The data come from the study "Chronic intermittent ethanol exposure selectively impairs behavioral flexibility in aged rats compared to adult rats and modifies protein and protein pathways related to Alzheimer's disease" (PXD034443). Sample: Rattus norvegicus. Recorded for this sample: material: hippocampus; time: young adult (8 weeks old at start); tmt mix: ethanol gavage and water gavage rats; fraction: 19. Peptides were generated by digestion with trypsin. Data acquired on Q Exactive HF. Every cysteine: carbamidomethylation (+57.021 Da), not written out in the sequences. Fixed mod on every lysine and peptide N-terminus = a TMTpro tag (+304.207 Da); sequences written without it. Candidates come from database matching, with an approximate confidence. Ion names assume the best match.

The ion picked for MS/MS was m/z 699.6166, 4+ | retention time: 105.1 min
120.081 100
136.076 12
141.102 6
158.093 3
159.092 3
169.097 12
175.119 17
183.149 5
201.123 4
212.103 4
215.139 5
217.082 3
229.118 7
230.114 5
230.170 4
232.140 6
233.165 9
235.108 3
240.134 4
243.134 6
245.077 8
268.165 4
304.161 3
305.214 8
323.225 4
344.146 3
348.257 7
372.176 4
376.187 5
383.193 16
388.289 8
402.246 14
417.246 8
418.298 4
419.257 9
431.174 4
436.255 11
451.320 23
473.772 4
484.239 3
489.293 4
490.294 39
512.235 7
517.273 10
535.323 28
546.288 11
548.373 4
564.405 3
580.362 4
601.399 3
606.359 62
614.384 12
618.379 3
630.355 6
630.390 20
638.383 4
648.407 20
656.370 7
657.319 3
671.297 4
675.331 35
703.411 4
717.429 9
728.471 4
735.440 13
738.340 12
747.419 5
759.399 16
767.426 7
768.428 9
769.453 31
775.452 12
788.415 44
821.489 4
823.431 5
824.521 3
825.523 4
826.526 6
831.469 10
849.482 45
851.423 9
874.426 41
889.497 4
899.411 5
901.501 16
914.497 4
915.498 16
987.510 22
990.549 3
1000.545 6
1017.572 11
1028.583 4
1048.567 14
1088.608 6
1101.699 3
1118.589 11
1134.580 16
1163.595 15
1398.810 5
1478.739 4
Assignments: 120.081 is Imm-F | 141.102 is int PA-CO | 158.093 is y1-NH3 | 169.097 is int PA | 175.119 is y1 | 201.123 is int IS | 212.103 is int NP | 215.139 is int IE-CO | 229.118 is int DI | 230.114 is int TQ | 240.134 is int PAA | 243.134 is int IE | 304.161 is y2 | 305.214 is whole tag | 344.146 is int DID | 372.176 is int IEE | 376.187 is int IDF | 417.246 is y3 | 431.174 is int SDID | 436.255 is b1 | 535.323 is b2 | 546.288 is y4 | 630.390 is b3-H2O | 648.407 is b3 | 657.319 is y5-H2O | 675.331 is y5 | 717.429 is b4-H2O | 735.440 is b4 | 788.415 is y6 | 821.489 is a5 | 831.469 is b5-H2O | 849.482 is b5 | 901.501 is y7 | 1000.545 is b7-NH3 | 1017.572 is b7 | 1048.567 is y8 | 1088.608 is b8 | 1163.595 is y9 | 1478.739 is y12
Top candidate: MVISNPAATQSDIDFLIEEIER (99%)
Elemental formula: C116[13C]7H200N28[15N]2O41S | Theoretical neutral mass: 2794.4384 Da | Precursor error: -0.4 ppm | Share of listed intensity explained: 48% | Bond coverage: 17 of 21 | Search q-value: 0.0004 | Precursor neutral mass: 2794.437 Da | Residues the ladder does not order: P6-A7, T9-Q10, S11-I13